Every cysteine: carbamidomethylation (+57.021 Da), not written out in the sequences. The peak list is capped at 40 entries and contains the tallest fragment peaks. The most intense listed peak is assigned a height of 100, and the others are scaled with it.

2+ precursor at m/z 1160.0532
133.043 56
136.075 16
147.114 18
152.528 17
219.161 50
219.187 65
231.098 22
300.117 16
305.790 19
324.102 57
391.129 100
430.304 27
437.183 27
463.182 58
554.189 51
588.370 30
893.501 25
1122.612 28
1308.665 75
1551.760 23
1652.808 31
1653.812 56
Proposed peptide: TECYITGWGETQGTFGTGLLK [almost certain, 99%]
Error: +1.3 ppm | Backbone bonds with an ion: 11 of 20 | From protein: Apolipoprotein(a) (LPA, P08519) | Residues: 1936-1956 | Organism: Homo sapiens | Measured neutral mass: 2318.092 Da | Stretches of unproven order: T1-E2, G7-W8, G9-E10, T11-Q12, G13-F15, G16-T17, G18-L20
Identified fragments: 391.129 [b3], 1308.665 [y13], 324.102 [int. CY], 1653.812 [y16 isotope], 133.043 [imm C(cam)], 554.189 [b4], 1652.808 [y16], 588.370 [y6], 1122.612 [y11], 430.304 [y4], 437.183 [int. CYI], 893.501 [y9], 1551.760 [y15], 231.098 [b2], 147.114 [y1], 136.075 [imm Y]

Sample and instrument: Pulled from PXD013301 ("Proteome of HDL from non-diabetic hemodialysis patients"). Organism(s): Homo sapiens. The study characterises the protein composition of HDL particles isolated from plasma of non-diabetic hemodialysis patients and compares it with HDL from healthy potential kidney donors. Label-free quantification identifies HDL proteins that are more or less abundant in hemodialysis patients. Protease: trypsin. Source instrument: Q Exactive.